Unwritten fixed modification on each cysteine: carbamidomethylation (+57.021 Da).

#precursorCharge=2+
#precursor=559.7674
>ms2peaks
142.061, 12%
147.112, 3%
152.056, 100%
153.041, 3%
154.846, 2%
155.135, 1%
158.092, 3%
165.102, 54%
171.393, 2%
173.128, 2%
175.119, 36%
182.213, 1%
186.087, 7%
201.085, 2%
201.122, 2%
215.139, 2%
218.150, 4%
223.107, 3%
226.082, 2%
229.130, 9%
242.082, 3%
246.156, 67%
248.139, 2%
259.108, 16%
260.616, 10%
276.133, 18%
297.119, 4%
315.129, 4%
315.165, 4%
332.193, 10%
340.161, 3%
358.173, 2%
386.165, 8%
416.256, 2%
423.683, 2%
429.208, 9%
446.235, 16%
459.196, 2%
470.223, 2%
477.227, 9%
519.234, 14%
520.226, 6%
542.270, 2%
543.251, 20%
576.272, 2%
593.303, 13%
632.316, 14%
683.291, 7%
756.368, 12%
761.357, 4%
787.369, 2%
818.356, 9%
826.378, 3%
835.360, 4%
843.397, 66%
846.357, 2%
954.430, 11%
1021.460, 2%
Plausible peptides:
1) FQSYFNNAK (confidence 0.99)
Modified residues: none
Elemental formula: C52H71N13O15
Calculated mass: 1117.5193 Da
Error: +0.9 ppm
Backbone bonds with an ion: 7 of 8
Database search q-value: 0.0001
Protein's organism: Caenorhabditis elegans
Precursor neutral mass: 1117.520 Da
What each peak is: {"y1": 147.11, "y2": 218.15, "y3": 332.19, "y4": 446.24, "y5": 593.30, "y6": 756.37, "y7": 843.40, "b2": 276.13, "y2-17": 201.12, "y3-17": 315.17, "y4-17": 429.21, "y5-17": 576.27, "y7-17": 826.38, "y8-17": 954.43, "y8-18^2": 477.23, "b2-17": 259.11, "a2": 248.14}

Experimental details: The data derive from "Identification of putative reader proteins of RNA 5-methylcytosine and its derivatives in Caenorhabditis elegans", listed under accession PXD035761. Sampled organism(s): Caenorhabditis elegans. Proteins were digested with trypsin. The instrument in this experiment was Q Exactive. Fragment m/z values are singly charged equivalents where a charge could be assigned, and as recorded otherwise.